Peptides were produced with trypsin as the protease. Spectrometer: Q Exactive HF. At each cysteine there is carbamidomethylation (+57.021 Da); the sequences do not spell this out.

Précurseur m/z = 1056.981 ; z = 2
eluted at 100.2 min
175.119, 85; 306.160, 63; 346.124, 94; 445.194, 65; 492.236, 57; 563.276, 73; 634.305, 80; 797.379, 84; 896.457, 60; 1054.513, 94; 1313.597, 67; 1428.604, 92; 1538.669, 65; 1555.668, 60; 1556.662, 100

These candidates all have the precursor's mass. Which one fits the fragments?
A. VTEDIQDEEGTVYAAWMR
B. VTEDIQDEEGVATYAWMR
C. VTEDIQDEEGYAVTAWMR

Result: A, VTEDIQDEEGTVYAAWMR. Matched b and y ions stand at 10 for A, 7 for B and 7 for C.

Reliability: 0.99
Fragment matches: 175.119 -> y1; 306.160 -> y2; 346.124 -> int(TED); 445.194 -> b4; 492.236 -> y3; 563.276 -> y4; 634.305 -> y5; 797.379 -> y6; 896.457 -> y7; 1054.513 -> y9; 1538.669 -> y13-NH3; 1555.668 -> y13; 1556.662 -> y13 M+1